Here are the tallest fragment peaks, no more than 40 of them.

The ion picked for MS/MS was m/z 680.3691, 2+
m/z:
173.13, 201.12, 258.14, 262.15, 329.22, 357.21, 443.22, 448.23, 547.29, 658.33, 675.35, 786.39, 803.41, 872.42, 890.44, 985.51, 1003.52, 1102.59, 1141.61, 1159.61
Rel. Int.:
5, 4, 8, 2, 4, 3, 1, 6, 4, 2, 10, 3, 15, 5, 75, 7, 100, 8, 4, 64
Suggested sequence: SLGVLSQQVWSR (prob. 0.99)
PTMs: none; Chemical formula: C60H98N18O18; Theoretical neutral mass: 1358.7306 Da; Share of listed intensity explained: 100%; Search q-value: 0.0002; Protein match: Citrate synthase (PPAR00522_LOCUS15355, A0A6U0X887); Protein positions: 430-441; Observed mass: 1358.724 Da; Stretches of unproven order: S1-L2, S11-R12
Marked peaks: 173.13 = a2 | 201.12 = b2 | 258.14 = b3 | 262.15 = y2 | 329.22 = a4 | 357.21 = b4 | 443.22 = int(SQQV) | 448.23 = y3 | 547.29 = y4 | 658.33 = y5-NH3 | 675.35 = y5 | 786.39 = y6-NH3 | 803.41 = y6 | 872.42 = y7-H2O | 890.44 = y7 | 985.51 = y8-H2O | 1003.52 = y8 | 1102.59 = y9 | 1141.61 = y10-H2O | 1159.61 = y10

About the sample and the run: Organism: Polytomella sp. SAG 198.80. Experimental condition: strain: SAG 198.80; material: cells; medium: HAP medium with acetate (1 gC/L); time: exponential growth phase. Peptides were generated by digestion with trypsin. Tandem mass spectra were obtained on Q Exactive HF.